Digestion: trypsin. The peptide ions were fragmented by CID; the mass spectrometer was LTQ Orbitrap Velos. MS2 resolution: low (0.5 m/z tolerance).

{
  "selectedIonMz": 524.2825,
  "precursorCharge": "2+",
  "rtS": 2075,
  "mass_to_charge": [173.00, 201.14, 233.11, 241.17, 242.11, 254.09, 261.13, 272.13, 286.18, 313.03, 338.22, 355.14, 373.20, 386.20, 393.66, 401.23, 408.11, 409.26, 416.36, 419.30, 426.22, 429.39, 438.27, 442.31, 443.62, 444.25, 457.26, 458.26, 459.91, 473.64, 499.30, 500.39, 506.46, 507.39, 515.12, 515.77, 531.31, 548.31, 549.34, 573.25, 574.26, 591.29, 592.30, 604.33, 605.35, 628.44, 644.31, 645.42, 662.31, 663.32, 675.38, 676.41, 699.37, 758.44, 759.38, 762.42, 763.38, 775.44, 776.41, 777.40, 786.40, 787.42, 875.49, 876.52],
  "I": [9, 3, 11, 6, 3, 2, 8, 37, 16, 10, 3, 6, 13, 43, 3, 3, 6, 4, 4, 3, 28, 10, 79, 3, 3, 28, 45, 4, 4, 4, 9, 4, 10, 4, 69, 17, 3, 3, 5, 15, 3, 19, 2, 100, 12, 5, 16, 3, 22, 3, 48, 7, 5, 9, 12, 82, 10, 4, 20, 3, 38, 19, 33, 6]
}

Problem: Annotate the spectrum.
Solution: 173.00 (b2), 254.09 (y2-H2O), 272.13 (y2), 286.18 (b3), 338.22 (y6++), 355.14 (b4-H2O), 373.20 (b4), 386.20 (y3), 426.22 (b5-H2O), 429.39 (y8-H2O++), 438.27 (y8++), 444.25 (b5), 457.26 (y4), 458.26 (y4 13C), 515.12 (precursor-H2O++), 573.25 (b6-H2O), 574.26 (b6-H2O 13C), 591.29 (b6), 592.30 (b6 13C), 604.33 (y5), 605.35 (y5 13C), 644.31 (b7-H2O), 645.42 (b7-H2O 13C), 662.31 (b7), 663.32 (b7 13C), 675.38 (y6), 676.41 (y6 13C), 758.44 (b8-H2O), 759.38 (b8-NH3), 762.42 (y7), 763.38 (y7 13C), 776.41 (b8), 777.40 (b8 13C), 875.49 (y8), 876.52 (y8 13C)

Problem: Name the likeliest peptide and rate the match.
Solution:
  TALSAFANPR, probability 0.99

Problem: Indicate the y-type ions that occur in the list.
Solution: y2, y3, y4, y5, y6, y7 and y8.

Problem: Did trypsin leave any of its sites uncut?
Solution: No, none.

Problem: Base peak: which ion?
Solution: The ion at m/z 604.33 is y5, corresponding to the last 5 residues (FANPR), charge 1+.

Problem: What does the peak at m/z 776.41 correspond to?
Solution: m/z 776.41 is identified as b8, representing the first 8 residues (TALSAFAN), charge 1+.